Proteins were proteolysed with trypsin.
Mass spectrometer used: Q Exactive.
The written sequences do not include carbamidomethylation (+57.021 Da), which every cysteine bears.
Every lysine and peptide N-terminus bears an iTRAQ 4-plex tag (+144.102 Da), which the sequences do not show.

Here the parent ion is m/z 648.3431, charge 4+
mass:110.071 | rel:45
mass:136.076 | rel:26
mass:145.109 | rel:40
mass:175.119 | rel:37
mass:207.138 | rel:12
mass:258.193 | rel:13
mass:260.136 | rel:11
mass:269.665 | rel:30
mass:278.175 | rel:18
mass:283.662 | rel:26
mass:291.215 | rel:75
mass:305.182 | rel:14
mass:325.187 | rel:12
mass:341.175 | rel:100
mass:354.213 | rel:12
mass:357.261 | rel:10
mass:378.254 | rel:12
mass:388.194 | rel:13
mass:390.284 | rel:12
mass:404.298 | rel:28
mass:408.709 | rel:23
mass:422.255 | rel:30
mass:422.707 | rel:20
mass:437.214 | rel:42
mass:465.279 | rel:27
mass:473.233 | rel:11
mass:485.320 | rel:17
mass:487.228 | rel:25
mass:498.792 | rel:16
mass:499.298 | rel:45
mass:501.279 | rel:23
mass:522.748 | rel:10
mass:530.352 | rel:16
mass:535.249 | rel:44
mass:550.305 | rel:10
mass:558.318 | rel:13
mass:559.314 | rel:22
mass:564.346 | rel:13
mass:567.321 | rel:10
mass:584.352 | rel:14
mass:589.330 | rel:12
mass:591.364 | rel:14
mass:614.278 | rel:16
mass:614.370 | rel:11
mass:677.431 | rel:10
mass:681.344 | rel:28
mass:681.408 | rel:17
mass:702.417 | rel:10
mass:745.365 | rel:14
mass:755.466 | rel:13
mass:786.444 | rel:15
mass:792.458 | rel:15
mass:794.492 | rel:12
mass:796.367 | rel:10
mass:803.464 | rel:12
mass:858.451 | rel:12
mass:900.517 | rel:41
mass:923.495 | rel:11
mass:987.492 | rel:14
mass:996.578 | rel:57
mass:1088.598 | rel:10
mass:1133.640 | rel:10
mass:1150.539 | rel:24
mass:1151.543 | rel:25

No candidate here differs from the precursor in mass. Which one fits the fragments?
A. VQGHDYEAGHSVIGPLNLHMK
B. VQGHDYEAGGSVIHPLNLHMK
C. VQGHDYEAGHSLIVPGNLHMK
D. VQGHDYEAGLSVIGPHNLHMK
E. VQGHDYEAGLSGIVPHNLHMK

The answer is B.

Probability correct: 99%
Marked peaks:
341.175	b5++
291.215	y1
996.578	y7
110.071	immonium H
145.109	whole tag
422.255	y2
681.344	b5
136.076	immonium Y
283.662	b4++
487.228	b7++
559.314	y3
422.707	b6++
498.792	y7++
614.278	b11-H2O++
786.444	y5
325.187	int. PLN
522.748	b8++
1133.640	y8
567.321	y8++